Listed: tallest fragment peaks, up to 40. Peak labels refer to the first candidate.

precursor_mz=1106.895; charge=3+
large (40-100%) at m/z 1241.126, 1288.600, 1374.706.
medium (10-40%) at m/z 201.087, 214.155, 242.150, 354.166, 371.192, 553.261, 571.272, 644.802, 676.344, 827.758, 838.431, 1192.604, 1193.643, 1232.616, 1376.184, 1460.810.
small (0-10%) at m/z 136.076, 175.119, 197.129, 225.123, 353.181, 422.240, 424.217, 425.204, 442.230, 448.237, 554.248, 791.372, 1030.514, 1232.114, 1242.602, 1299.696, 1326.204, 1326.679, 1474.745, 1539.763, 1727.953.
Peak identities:
y1 175.12
y4 448.24
y6 676.34
y7 791.37
y11 1288.60
y11++ 644.80
y18++ 1030.51
y21++ 1192.60
y22++ 1241.13
y25++ 1374.71
y27++ 1474.75
b2 242.15
b3 371.19
b4 442.23
b5 571.27
b8 838.43
y22-H2O++ 1232.11
y22-NH3++ 1232.62
b2-NH3 225.12
b3-H2O 353.18
b3-NH3 354.17
b4-H2O 424.22
b4-NH3 425.20
b5-H2O 553.26
b5-NH3 554.25
a2 214.16
internal-PV 197.13
internal-EA 201.09
internal-PPVQ 422.24
Rank 1: QLEAEPGLPPVQPVFITVDPERDDVEAMAR
Match confidence: 0.90
Alternative assignments: nothing close
Calculated monoisotopic mass: 3317.6602 Da | Share of listed intensity explained: 80% | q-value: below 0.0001 | Protein: Protein SCO2 homolog, mitochondrial (SCO2, O43819) | Protein positions: 150-179 | Measured neutral mass: 3317.663 Da | Residues whose order the peaks leave open: Q1-L2, P6-L8, P10-Q12, P13-D19, P20-D23, V25-E26, A27-A29

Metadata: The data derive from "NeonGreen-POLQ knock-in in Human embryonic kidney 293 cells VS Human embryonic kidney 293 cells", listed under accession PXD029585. The sample material stems from Homo sapiens. Experimental condition: strain: HEK-293T; material: nuclear extract; extract: mNeonGreen-Trap immunoprecipitation. The protein sample was treated with trypsin for digestion. MS2 spectra: HCD, acquired on Orbitrap Exploris 480.